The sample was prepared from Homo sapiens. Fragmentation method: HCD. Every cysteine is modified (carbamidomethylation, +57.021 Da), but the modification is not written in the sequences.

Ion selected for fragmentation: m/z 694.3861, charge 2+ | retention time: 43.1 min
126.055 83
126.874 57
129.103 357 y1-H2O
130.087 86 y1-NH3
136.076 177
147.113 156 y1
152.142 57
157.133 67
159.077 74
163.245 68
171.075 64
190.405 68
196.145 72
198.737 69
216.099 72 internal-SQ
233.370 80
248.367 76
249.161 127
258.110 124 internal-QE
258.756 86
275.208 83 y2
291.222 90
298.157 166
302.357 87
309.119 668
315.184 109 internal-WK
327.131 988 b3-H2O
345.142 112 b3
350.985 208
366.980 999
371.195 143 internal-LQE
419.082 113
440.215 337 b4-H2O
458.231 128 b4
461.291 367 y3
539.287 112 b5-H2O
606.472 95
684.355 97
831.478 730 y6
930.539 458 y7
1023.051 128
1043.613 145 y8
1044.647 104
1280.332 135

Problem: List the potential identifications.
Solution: ESQLVLQEWKK
Est. probability: 0.99

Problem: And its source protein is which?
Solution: 5'-nucleotidase domain-containing protein 3 (NT5DC3, Q86UY8), residues 449 to 459.

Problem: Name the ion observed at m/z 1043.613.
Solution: The peak at m/z 1043.613 is assigned to y8, which represents the last 8 residues (LVLQEWKK), charge 1+.

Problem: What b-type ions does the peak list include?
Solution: b3 and b4.